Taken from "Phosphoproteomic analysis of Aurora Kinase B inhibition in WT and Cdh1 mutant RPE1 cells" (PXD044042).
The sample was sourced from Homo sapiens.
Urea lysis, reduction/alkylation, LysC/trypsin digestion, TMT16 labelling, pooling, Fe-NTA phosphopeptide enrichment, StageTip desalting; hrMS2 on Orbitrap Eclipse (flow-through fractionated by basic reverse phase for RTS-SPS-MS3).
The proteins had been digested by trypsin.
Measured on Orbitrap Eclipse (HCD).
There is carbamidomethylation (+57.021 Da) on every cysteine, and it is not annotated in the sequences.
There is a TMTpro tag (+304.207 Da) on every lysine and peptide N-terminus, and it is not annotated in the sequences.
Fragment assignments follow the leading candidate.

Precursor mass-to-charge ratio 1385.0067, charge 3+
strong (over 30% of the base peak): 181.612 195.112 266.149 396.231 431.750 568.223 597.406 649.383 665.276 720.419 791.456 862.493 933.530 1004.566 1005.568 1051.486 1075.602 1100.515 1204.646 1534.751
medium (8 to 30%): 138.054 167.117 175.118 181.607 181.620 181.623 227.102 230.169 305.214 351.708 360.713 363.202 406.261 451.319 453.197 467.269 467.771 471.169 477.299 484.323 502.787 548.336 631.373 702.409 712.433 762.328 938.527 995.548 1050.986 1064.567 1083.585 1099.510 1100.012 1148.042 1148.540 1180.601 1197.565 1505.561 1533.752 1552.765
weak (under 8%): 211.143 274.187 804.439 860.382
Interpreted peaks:
- 175.118: y1
- 274.187: y2
- 484.323: y4
- 597.406: y5
- 712.433: y6
- 938.527: y8
- 995.548: y9
- 406.261: b1
- 477.299: b2
- 548.336: b3
- 649.383: b4
- 720.419: b5
- 791.456: b6
- 862.493: b7
- 933.530: b8
- 1004.566: b9
- 1075.602: b10
- 1204.646: b11
- 1064.567: y10-98
- 1533.752: y14-98
- 1050.986: y19-98^2
- 1099.510: y20-98^2
- 1148.042: y21-98^2
- 631.373: b4-18
- 702.409: b5-18
- 167.117: PP-28 internal
- 195.112: PP internal
- 211.143: LP internal
- 227.102: EP internal
- 266.149: PPA internal
- 363.202: PPAP internal
- 453.197: PPEE internal
- 471.169: PEED internal
- 568.223: PPEED internal
- 665.276: PPPEED internal
- 305.214: tag ion
- 1005.568: b9 M+1
- 1100.012: y20-98^2 M+1
- 1100.515: y20-98^2 M+2
- 1148.540: y21-98^2 M+1
- 1534.751: y14-98 M+1
Candidate: TAATAAAAAAEPPAPPPPPPPEEDPEQDS[+79.9663]GPEDLPLVR
Certainty: 99%
Other possibilities: none in contention
Elemental formula: C173[13C]7H280N43[15N]2O65P
Calculated mass: 4151.9901 Da
Mass error: +2.0 ppm
Bond coverage: 18 of 37
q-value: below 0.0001
Source protein: Retinoblastoma-associated protein (RB1, P06400)
Residues: 9-46
Precursor neutral mass: 4151.998 Da
Residues whose order the peaks leave open: P12-S29, P31-E32, P35-L36